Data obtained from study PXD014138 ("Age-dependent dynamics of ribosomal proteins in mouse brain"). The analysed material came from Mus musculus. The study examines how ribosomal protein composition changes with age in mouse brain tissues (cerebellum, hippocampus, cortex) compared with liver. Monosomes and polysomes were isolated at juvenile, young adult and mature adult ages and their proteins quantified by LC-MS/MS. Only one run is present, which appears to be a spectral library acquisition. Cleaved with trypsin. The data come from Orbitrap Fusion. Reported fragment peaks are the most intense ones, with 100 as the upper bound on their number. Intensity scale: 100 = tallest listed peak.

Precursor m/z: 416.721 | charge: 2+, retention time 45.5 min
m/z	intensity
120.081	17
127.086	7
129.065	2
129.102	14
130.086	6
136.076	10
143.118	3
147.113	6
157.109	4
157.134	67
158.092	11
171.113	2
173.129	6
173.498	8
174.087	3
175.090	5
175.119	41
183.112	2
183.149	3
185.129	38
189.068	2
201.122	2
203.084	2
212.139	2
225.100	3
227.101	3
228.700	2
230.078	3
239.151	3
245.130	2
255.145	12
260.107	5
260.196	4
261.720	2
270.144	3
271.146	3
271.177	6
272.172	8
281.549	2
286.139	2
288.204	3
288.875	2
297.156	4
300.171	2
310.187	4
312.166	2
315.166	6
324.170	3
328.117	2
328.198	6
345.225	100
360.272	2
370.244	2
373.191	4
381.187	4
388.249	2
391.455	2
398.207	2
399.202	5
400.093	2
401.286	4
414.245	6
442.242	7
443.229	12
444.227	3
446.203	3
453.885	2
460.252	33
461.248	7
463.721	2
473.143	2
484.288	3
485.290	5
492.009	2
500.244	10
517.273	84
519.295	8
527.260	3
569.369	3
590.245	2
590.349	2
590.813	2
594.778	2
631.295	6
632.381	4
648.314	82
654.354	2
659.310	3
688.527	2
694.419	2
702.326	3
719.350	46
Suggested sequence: LAGMDLGR (about even, 45%); alternatively LAGMLDGR (less likely, 25%); alternatively none of these (less likely, 30%)
The peaks leave doubt about the order of one residue pair.
Precursor neutral mass: 831.427 Da
Peak annotations, assuming the first: 129.065 int AG, 143.118 int LG-28, 157.109 y1-18, 157.134 a2, 158.092 y1-17, 171.113 int LG, 175.119 y1, 185.129 b2, 189.068 int GM, 260.107 int AGM, 286.139 int DLG, 328.198 y3-17, 345.225 y3, 373.191 b4, 442.242 y4-18, 443.229 y4-17, 460.252 y4, 648.314 y6, 702.326 y7-17, 719.350 y7